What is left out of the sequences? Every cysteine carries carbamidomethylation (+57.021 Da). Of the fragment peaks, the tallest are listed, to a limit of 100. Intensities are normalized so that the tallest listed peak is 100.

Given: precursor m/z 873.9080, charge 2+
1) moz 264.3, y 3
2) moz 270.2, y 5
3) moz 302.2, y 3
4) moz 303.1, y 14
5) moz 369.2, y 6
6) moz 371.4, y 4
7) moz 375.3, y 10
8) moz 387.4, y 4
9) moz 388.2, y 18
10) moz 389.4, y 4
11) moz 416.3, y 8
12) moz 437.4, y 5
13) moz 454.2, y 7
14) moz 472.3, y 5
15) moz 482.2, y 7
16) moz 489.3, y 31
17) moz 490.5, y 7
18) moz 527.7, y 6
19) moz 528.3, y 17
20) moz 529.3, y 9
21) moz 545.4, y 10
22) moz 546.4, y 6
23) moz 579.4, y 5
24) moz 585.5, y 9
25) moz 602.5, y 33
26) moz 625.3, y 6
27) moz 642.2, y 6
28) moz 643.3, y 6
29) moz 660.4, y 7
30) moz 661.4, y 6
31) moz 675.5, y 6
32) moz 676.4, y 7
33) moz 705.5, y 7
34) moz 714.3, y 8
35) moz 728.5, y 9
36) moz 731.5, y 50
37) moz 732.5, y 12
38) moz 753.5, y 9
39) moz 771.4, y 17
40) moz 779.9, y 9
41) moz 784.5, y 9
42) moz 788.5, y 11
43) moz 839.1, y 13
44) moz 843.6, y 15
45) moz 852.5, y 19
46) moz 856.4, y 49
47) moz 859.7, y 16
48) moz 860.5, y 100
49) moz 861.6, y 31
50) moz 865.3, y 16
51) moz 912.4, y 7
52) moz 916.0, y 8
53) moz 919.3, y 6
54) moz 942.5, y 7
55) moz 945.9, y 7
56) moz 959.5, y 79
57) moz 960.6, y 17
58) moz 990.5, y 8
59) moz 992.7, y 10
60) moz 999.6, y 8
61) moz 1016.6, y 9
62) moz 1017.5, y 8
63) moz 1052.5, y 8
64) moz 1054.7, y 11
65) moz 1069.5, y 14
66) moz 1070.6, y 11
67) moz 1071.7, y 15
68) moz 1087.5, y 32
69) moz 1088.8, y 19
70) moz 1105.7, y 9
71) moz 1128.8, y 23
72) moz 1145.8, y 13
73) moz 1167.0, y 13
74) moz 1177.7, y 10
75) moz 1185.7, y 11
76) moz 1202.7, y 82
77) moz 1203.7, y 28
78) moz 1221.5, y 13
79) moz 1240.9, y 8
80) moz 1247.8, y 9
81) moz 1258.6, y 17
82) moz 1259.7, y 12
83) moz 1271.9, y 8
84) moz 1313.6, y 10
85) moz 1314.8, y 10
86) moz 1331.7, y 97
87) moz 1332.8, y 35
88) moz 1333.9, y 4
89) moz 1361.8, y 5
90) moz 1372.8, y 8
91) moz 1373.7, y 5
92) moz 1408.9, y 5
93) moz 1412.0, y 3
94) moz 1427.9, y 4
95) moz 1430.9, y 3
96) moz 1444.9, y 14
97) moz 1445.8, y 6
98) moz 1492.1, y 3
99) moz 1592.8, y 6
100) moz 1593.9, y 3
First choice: MGNIEDQVEEINGYK[Label:13C(6)15N(2)] - secure
Formula: C67[13C]6H115N17[15N]2O28S | Calculated mass: 1745.8022 Da | Error: -0.4 ppm | Protein match: Alanine--tRNA ligase (alaS, A6QHF9) | Location: 760-774 | Organism: Staphylococcus aureus | Observed mass: 1745.801 Da
Fragment ions: 860.5 y7 | 1331.7 y11 | 1202.7 y10 | 959.5 y8 | 731.5 y6 | 1332.8 y11 iso1 | 602.5 y5 | 1087.5 y9 | 861.6 y7 iso1 | 489.3 y4 | 1203.7 y10 iso1 | 388.2 a4 | 1258.6 b11 | 960.6 y8 iso1 | 528.3 b5-17 | 865.3 prec-18^2 | 303.1 b3 | 1444.9 y12 | 732.5 y6 iso1 | 1259.7 b11 iso1 | 1185.7 y10-17 | 788.5 b7 | 545.4 b5 | 1313.6 y11-18 | 375.3 y3 | 1016.6 b9 | 779.9 y13^2 | 999.6 b9-17 | 1372.8 b12 | 416.3 b4 | 942.5 y8-17 | 490.5 y4 iso1 | 660.4 b6 | 1445.8 y12 iso1 | 642.2 b6-18 | 1592.8 b14 | 1373.7 b12 iso1 | 472.3 y4-17 | 1593.9 b14 iso1

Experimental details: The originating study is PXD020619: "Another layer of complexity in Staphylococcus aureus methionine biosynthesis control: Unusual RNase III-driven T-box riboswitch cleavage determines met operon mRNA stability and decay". The sample material stems from Staphylococcus aureus subsp. aureus str. Newman. Conditions of this sample: strain: Newman; material: cells; medium: chemically defined medium without methionine; treatment: methionine addition after methionine deprivation; dose: 10 mM methionine. The digestion used trypsin. Expect fragment mass errors of up to 0.5 m/z.